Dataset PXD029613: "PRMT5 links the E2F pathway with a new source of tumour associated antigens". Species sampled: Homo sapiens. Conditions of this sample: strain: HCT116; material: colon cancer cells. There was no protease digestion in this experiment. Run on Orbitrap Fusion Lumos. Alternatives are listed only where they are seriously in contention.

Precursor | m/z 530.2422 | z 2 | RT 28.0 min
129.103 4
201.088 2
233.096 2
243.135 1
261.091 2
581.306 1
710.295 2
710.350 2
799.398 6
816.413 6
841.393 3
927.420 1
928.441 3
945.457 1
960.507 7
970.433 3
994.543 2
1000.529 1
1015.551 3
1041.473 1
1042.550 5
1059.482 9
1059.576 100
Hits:
* MESDKHLEA [0.90]
Modifications: none | Molecular formula: C43H70N12O17S | Calculated monoisotopic mass: 1058.4703 Da | Error: -0.4 ppm | Backbone bonds with an ion: 4 of 8 | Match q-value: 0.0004 | Protein: Nuclear pore complex protein Nup98-Nup96 (NUP98, P52948) | Residues whose order the peaks leave open: S3-L7
Identified fragments:
799.40	y7
928.44	y8
261.09	b2
841.39	b7
970.43	b8
201.09	y2-H2O
710.30	b6-H2O
233.10	a2
1059.48	p